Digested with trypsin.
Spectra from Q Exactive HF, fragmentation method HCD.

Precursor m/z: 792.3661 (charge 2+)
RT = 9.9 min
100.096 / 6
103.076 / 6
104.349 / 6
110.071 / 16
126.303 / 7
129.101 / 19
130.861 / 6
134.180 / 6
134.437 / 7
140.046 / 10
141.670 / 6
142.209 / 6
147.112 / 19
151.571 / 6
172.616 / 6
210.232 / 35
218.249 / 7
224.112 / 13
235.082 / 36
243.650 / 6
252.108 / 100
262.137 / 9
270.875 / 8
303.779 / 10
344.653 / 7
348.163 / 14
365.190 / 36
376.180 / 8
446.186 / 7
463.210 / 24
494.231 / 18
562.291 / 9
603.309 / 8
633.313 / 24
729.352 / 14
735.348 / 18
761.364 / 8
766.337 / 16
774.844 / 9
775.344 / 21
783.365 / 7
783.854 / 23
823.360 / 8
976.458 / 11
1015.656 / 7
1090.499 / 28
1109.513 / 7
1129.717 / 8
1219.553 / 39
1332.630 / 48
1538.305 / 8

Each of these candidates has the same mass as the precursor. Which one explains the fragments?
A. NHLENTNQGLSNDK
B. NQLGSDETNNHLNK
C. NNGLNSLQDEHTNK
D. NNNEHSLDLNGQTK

Option A, NHLENTNQGLSNDK.

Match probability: 0.90
Fragment assignments: y1 (147.112), y2 (262.137), y3 (376.180), y4 (463.210), y6 (633.313), y7 (761.364), y9 (976.458), y10 (1090.499), y11 (1219.553), y12 (1332.630), y13^2 (735.348), b2 (252.108), b3 (365.190), b4 (494.231), b7 (823.360), y1-H2O (129.101), y4-NH3 (446.186), b2-NH3 (235.082), b3-NH3 (348.163), a2 (224.112), p-H2O^2 (783.365), p-NH3^2 (783.854), immonium H (110.071)